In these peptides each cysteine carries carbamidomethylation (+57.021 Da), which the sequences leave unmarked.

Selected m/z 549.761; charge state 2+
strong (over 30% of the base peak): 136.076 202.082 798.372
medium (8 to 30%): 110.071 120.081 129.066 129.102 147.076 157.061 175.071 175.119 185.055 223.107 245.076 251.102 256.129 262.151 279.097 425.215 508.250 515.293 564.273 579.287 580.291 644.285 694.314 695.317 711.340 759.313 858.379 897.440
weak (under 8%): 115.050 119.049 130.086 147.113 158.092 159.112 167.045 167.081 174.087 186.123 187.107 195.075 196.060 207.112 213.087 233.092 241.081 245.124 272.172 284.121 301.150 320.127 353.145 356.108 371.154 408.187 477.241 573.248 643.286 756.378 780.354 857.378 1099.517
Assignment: SNVSFSSQSR - 99%
PTMs: none; Molecular formula: C44H71N15O18; Monoisotopic mass: 1097.5102 Da; Bonds covered: 7 of 9; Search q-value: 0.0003; Residues whose order the peaks leave open: S1-N2, S7-Q8
Peaks accounted for:
y1+: 175.119
y2+: 262.151
y4+: 477.241
y5+: 564.273
y6+: 711.340
y7+: 798.372
y8+: 897.440
b2+: 202.082
b3+: 301.150
y1-NH3+: 158.092
y2-NH3+: 245.124
y6-NH3+: 694.314
b2-NH3+: 185.055
b3-NH3+: 284.121
b4-NH3+: 371.154
a2+: 174.087
imm(F): 120.081

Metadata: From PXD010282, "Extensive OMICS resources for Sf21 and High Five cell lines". The study's record names Spodoptera frugiperda and Trichoplusia ni. Sample details: strain: Sf21; material: cells; extract: tryptic peptides, high pH reversed-phase prefractionated; method: MaxQuant Andromeda peak list, HCD FTMS. Peptides were generated by digestion with trypsin. These are deconvoluted peaks, so an ion of higher charge, the precursor included, can appear at its 1+ m/z.